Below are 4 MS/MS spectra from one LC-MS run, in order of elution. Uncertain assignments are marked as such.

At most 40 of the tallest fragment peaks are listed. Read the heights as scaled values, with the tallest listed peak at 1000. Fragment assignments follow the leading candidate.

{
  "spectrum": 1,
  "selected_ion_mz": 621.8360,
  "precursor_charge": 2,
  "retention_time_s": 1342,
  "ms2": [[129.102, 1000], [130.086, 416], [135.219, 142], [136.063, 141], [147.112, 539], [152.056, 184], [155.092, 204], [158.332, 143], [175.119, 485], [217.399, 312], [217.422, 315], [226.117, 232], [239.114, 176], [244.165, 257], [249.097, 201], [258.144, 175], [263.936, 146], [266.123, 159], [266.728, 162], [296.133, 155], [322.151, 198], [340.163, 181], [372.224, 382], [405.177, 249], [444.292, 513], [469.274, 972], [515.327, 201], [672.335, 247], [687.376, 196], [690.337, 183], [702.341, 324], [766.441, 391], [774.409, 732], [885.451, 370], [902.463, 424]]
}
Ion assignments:
* 147.112 = y1
* 687.376 = y7
* 774.409 = y8
* 372.224 = b4
* 469.274 = b5
* 885.451 = b9
* 129.102 = y1-H2O
* 130.086 = y1-NH3
Shortlist:
* KTAAPSSIEPGGK [uncertain, 40%]

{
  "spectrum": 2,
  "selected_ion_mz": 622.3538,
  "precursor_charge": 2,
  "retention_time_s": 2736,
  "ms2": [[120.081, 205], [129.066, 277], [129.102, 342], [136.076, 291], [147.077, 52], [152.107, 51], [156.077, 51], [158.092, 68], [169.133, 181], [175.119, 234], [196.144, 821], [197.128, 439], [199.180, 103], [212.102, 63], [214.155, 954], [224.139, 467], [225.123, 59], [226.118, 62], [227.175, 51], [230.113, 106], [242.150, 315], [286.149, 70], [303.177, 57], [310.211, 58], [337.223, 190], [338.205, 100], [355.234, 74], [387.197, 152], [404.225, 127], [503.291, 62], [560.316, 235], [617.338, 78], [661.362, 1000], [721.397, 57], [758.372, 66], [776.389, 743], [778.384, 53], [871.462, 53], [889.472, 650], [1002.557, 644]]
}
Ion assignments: none
Shortlist: no peptide assigned

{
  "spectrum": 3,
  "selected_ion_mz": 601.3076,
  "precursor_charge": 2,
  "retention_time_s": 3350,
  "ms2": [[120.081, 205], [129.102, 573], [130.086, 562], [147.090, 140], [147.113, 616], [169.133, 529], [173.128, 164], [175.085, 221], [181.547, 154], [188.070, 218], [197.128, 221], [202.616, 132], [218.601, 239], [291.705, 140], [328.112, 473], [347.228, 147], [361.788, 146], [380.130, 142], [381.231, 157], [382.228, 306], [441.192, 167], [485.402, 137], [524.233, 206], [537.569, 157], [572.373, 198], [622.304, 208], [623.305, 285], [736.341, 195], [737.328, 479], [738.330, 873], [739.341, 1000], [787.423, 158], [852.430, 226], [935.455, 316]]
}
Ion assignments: none
Shortlist: unidentified

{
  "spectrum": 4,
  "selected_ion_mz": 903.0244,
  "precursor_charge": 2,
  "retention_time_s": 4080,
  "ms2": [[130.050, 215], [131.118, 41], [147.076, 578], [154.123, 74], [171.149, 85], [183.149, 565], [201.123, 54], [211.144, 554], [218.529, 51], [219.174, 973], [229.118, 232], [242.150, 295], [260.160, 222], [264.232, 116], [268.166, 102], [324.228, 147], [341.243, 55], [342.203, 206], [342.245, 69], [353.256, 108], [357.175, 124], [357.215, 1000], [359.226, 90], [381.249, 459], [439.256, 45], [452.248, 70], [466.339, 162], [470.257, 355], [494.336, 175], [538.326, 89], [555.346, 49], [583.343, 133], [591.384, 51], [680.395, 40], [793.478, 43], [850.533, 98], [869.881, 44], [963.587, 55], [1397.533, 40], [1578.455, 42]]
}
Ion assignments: none
Shortlist: unassigned

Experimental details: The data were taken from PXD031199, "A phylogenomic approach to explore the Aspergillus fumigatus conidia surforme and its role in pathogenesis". The sample: material: conidial surface peptides (trypsin shaving); medium: potato dextrose agar. Cleavage enzyme: trypsin. Instrument for these spectra: Q Exactive HF.